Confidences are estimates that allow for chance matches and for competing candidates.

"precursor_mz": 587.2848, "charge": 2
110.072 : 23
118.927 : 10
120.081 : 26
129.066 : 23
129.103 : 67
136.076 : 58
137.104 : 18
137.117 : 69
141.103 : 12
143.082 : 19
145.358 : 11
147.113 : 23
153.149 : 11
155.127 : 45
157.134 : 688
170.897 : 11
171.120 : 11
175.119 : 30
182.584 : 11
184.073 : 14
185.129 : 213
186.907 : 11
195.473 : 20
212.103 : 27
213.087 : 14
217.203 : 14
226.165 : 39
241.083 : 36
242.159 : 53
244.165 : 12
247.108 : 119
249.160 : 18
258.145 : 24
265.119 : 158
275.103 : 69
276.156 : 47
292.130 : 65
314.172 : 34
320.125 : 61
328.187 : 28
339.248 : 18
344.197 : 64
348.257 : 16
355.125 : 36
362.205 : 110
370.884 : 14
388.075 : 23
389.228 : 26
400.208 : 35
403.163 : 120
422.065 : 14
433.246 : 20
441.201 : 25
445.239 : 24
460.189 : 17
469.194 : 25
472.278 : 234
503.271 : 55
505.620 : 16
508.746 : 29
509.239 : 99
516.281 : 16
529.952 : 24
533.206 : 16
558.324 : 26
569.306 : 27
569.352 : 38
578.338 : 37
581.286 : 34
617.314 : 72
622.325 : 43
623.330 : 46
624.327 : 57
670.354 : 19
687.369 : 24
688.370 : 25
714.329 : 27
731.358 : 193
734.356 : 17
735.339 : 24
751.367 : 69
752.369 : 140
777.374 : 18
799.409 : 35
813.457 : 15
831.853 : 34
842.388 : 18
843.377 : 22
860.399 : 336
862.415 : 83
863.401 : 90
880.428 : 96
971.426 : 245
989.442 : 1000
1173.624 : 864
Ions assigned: 989.44: y8, 157.13: a2, 860.40: y7, 971.43: y8-H2O, 185.13: b2, 731.36: y6, 617.31: y5, 137.12: y1-H2O, 503.27: y4, 242.16: y2, 155.13: y1, 314.17: b3, 714.33: y6-NH3, 120.08: imm. F, 389.23: y3, 843.38: y7-NH3, 842.39: y7-H2O
Shortlist: {"AIEENNNFSK[Label:13C(6)15N(2)]": 0.50, "ALEENNNFSK[Label:13C(6)15N(2)]": 0.50}
Leucine and isoleucine cannot be told apart here.
Measured neutral mass: 1172.555 Da

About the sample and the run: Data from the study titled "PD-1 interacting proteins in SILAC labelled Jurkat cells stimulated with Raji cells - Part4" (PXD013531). The material is from Homo sapiens. Conditions of this sample: strain: Jurkat T cells with heavy-labelled Raji B cells; material: PD-1-OST affinity-purified complexes from cell lysate; extract: Strep-Tactin affinity purification. The protein sample was treated with trypsin for digestion. MS used: Orbitrap Fusion Lumos. The peak lists were processed by MaxQuant, which moves fragments of known charge to their 1+ m/z.